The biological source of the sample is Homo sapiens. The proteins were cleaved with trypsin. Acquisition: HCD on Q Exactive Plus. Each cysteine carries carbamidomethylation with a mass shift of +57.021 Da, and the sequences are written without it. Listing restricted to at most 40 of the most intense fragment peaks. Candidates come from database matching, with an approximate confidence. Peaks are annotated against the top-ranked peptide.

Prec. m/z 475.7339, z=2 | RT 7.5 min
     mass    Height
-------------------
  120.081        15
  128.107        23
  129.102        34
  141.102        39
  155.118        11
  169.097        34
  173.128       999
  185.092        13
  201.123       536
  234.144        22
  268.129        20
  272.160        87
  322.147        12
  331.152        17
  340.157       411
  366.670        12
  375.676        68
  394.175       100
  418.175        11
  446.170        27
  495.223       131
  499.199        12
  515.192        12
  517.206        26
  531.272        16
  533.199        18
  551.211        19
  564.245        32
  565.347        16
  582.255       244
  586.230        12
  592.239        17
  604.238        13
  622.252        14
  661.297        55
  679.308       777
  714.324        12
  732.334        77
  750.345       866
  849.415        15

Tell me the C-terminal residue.
Lysine (K)

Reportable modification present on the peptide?
Negative.

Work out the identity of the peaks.
m/z 234.14: y2
m/z 394.18: y3
m/z 495.22: y4
m/z 582.26: y5
m/z 679.31: y6
m/z 340.16: y6++
m/z 750.35: y7
m/z 375.68: y7++
m/z 849.42: y8
m/z 201.12: b2
m/z 272.16: b3
m/z 129.10: y1-H2O
m/z 564.25: y5-H2O
m/z 661.30: y6-H2O
m/z 331.15: y6-H2O++
m/z 732.33: y7-H2O
m/z 366.67: y7-H2O++
m/z 173.13: a2
m/z 141.10: internal AP-CO
m/z 169.10: internal AP
m/z 185.09: internal PS
m/z 446.17: internal PSTC
m/z 533.20: internal PSTCS

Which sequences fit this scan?
TVAPSTCSK, probability 99%

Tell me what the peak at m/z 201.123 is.
What appears at m/z 201.123 is b2, namely the first 2 residues (TV), charge 1+.

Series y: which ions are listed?
y2, y3, y4, y5, y6, y7 and y8.

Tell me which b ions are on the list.
b2 and b3.

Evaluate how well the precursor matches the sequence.
Calculated m/z: 475.7342; error: -0.7 ppm.